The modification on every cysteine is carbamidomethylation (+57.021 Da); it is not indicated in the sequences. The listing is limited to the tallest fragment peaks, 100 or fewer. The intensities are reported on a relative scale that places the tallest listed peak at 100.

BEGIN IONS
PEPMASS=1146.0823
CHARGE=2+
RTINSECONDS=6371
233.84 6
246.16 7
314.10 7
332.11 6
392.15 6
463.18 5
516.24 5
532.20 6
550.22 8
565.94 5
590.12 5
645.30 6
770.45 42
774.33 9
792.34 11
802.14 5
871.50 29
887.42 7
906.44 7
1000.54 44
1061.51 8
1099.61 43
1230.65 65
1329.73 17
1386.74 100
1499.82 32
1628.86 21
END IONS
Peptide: AFDESIEIGVMVETPAAATIAR [99%]
Modified residues: none
Chemical formula: C100H163N25O34S
Precursor mass error: -0.6 ppm
Protein match: Phosphoenolpyruvate-protein phosphotransferase (ptsI, P08839)
Position in protein: 419-440
Protein's organism: Escherichia coli
Neutral mass: 2290.150 Da
Order not shown by the fragments: A1-E4, P15-I20, A21-R22
Fragment annotation:
246.16 → y2
314.10 → int DES-H2O
332.11 → int DES
392.15 → int FDE
463.18 → b4
532.20 → b5-H2O
550.22 → b5
645.30 → b6-H2O
770.45 → y8
774.33 → b7-H2O
792.34 → b7
871.50 → y9
887.42 → b8-H2O
1000.54 → y10
1061.51 → b10
1099.61 → y11
1230.65 → y12
1329.73 → y13
1386.74 → y14
1499.82 → y15
1628.86 → y16

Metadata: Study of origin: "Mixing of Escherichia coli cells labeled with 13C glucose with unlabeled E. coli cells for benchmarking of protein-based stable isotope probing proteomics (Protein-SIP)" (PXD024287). The sample was obtained from Escherichia coli. Recorded for this sample: strain: K-12; material: cell pellet; medium: M9 minimal medium with glucose. Digestion protease: trypsin. MS/MS on Q Exactive Plus, fragmentation by HCD.